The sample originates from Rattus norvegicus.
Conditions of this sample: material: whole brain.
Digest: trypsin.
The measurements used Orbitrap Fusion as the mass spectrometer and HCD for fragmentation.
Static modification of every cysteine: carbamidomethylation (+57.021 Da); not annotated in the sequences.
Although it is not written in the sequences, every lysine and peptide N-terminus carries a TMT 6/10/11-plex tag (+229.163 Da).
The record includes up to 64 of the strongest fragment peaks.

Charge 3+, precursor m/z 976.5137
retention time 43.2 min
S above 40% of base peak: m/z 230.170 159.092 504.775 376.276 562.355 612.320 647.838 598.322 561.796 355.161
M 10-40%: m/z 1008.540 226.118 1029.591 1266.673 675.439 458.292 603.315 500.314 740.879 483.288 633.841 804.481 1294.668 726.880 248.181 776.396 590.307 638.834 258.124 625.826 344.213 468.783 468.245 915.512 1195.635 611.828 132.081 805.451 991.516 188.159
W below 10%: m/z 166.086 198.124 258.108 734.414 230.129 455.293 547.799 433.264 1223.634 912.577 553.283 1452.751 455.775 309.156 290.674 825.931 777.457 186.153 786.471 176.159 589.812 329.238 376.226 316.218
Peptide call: NRPPGAADNTAWAVM(+15.99)TPQELWK
Certainty: very high, 99%
Alternative assignments: n/a
Elemental formula: C125[13C]8H205N33[15N]2O37S | Monoisotopic mass: 2926.5165 Da | Precursor mass error: +0.9 ppm | Backbone bonds with an ion: 15 of 21 | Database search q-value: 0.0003 | Order not shown by the fragments: P3-G5, A6-D8, M15-T16, P17-Q18
Fragment matches: 159.092 imm. W | 198.124 internal PQ-CO | 226.118 internal PQ | 230.129 internal AW-CO | 230.170 intact tag | 258.108 internal QE | 258.124 internal AW | 290.674 b(3)-NH3++ | 316.218 a(1) | 344.213 b(1) | 355.161 internal PQE | 376.226 b(5)++ | 376.276 y(1) | 468.245 internal PQEL | 483.288 b(2)-NH3 | 500.314 b(2) | 504.775 b(8)++ | 553.283 b(9)-NH3++ | 561.796 b(9)++ | 562.355 y(2) | 603.315 b(10)-H2O++ | 612.320 b(10)++ | 638.834 b(11)-H2O++ | 647.838 b(11)++ | 675.439 y(3) | 734.414 b(5)-NH3 | 740.879 b(12)++ | 776.396 b(13)++ | 786.471 y(4)-H2O | 804.481 y(4) | 805.451 b(6)-NH3 | 825.931 b(14)++ | 915.512 y(5)-NH3 | 991.516 b(8)-NH3 | 1008.540 b(8) | 1029.591 y(6) | 1195.635 a(10) | 1223.634 b(10) | 1266.673 a(11) | 1294.668 b(11)